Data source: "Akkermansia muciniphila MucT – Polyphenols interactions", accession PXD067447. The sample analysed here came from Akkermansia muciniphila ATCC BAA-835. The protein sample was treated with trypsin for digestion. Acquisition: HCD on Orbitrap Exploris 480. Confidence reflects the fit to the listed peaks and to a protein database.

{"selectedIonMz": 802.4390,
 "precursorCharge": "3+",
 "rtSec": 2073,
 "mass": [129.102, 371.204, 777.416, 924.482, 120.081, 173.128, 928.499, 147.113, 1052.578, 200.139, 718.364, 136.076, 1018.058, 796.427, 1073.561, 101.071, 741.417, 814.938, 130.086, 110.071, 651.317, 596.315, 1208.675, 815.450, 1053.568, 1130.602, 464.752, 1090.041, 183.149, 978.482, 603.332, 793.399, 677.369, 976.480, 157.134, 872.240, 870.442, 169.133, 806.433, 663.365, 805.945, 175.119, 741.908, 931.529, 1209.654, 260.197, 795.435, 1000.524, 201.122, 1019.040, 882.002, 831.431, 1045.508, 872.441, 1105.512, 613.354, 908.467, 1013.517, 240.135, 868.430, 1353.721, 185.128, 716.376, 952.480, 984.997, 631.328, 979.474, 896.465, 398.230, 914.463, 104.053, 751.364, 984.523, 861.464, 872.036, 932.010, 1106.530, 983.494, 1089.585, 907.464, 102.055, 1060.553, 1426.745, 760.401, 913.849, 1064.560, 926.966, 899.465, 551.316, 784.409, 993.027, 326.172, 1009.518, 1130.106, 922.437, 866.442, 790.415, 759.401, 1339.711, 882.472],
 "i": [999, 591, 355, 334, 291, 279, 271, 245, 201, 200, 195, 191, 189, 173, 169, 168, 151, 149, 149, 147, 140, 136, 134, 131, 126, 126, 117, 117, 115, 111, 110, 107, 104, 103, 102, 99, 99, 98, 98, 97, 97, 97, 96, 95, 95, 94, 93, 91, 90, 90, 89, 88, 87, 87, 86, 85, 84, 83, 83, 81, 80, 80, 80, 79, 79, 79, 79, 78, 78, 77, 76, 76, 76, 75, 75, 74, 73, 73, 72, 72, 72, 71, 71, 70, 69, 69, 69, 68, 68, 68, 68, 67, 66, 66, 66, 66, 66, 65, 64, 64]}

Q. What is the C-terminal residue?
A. It is lysine (K).

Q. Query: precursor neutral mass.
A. 2404.295 Da, found by subtracting 1.00728 from the m/z and multiplying the difference by 3.

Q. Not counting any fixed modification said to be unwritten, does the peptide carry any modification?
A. No modifications to list.

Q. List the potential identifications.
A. RVDPQKALASMGVKFPEGSFIK
Conf.: 99%

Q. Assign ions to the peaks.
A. immonium Q at 101.071; immonium E at 102.055; immonium M at 104.053; b2-NH3++ at 120.081; y1-H2O at 129.102; y1-NH3 at 130.086; y1 at 147.113; y2 at 260.197; b3 at 371.204; b7++ at 398.230; y5 at 551.316; b5 at 596.315; b13++ at 677.369; b14++ at 741.417; y7-H2O at 759.401; y7 at 777.416; p-H2O+++ at 796.427; y15++ at 805.945; b15-NH3++ at 806.433; y8-NH3 at 907.464; y8 at 924.482; y19++ at 1018.058; y9 at 1052.578; b20-H2O++ at 1064.560; b20++ at 1073.561; b21++ at 1130.106; b21++ M+1 at 1130.602; y11 at 1208.675; y12 at 1339.711; b13 at 1353.721; y13 at 1426.745

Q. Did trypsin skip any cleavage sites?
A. Missed sites: 3, after R1, K6 and K14.

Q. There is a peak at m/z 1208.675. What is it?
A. The peak at m/z 1208.675 is the ion y11, which here means the last 11 residues (GVKFPEGSFIK), charge 1+.

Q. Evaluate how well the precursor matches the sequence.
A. The expected m/z is 802.4385, making the error +0.6 ppm.